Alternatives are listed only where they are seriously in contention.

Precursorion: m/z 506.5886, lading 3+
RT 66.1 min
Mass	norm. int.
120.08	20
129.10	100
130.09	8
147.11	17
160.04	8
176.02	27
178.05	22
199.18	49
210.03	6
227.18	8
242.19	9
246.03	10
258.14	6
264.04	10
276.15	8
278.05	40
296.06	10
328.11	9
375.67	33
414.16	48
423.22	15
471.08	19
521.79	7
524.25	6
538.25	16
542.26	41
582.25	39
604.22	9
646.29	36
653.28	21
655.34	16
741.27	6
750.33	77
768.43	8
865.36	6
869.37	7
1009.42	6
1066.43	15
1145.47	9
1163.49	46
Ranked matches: {"IIKPGGSDPDDFEK": "high"}
PTMs: none
Monoisotopic mass: 1516.7409 Da
Mass error: +2.0 ppm
Backbone bonds with an ion: 11 of 13
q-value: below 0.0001
Stretches of unproven order: G6-S7
Marked peaks: 129.10 (y1-18), 750.33 (y6), 199.18 (a2), 414.16 (internal PGGSD), 1163.49 (y11), 582.25 (y11^2+), 646.29 (y12^2+), 375.67 (y6^2+), 653.28 (y5), 120.08 (imm. F), 147.11 (y1), 538.25 (y4), 423.22 (y3), 1066.43 (y10), 242.19 (internal IK), 328.11 (internal DPD), 1145.47 (y11-18), 604.22 (internal PDDFE), 130.09 (y1-17), 276.15 (y2), 227.18 (b2), 768.43 (b8), 258.14 (y2-18), 865.36 (y7), 1009.42 (y9)

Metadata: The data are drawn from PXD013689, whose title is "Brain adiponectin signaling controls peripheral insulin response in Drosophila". Sampled organism(s): Drosophila melanogaster. Enzyme: trypsin. The experiment used Q Exactive as its mass spectrometer.